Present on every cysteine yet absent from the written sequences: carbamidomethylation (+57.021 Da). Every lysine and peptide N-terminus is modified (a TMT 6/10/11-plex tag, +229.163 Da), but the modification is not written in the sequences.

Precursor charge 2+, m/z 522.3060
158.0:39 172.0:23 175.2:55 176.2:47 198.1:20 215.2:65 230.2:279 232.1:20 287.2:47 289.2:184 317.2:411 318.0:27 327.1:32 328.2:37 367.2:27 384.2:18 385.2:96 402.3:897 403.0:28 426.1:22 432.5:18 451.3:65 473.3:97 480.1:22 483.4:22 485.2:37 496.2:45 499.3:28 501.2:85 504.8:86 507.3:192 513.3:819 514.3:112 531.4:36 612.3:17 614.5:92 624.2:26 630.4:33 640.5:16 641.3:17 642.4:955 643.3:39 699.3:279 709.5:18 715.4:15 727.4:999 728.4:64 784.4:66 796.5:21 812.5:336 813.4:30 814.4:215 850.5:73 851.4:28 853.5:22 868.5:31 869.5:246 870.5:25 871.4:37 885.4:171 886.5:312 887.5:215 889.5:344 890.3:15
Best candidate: SPVEGLGR
Confidence: 99%
Lower-ranked matches: none close
Formula: C42[13C]4H79N12[15N]O14; Error: +0.0 ppm; Matched intensity: 55%; Backbone bonds with an ion: 7 of 7; Protein: U5 small nuclear ribonucleoprotein TSSC4 (TSSC4, Q9Y5U2); Residues: 132-139; Taxon: Homo sapiens; Precursor neutral mass: 1042.597 Da
Fragment assignments: 175.2 = y1; 215.2 = y2-17; 232.1 = y2; 289.2 = a1; 317.2 = b1; 328.2 = y3-17; 385.2 = y4-17; 402.3 = y4; 531.4 = y5; 612.3 = y6-18; 630.4 = y6; 642.4 = b4; 643.3 = b4 13C; 699.3 = b5; 727.4 = y7; 728.4 = y7 13C; 812.5 = b6; 813.4 = b6 13C; 869.5 = b7; 870.5 = b7 13C

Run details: Derived from Homo sapiens. Protease: trypsin. Acquired on Orbitrap Fusion Lumos with CID. The fragment scans are low resolution (about ±0.5 m/z).